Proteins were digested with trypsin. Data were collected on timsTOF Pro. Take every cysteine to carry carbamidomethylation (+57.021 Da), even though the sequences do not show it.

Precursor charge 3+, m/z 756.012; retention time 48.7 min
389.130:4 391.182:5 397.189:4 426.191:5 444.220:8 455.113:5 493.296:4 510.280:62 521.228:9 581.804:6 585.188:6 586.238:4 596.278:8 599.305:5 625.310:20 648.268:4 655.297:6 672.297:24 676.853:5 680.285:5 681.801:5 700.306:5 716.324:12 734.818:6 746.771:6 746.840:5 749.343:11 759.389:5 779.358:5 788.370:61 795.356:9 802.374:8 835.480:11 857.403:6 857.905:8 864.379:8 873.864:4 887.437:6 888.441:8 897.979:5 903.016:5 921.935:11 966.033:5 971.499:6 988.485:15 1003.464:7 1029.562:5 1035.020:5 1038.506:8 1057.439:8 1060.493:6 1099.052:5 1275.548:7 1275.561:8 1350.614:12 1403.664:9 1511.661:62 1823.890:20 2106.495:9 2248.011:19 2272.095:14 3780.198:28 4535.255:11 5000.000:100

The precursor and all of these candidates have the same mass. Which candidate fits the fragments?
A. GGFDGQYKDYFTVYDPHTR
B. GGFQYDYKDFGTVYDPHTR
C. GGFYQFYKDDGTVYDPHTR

C fits best. Number of matched b and y ions: 6 for A, 7 for B and 10 for C.

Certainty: confident
Peaks accounted for:
510.280: y4
625.310: y5
788.370: y6
887.437: y7
444.220: y7++
988.485: y8
1275.561: y11
1403.664: y12
857.403: y14++
700.306: b6
389.130: internal-DDGT
857.905: y14++ isotope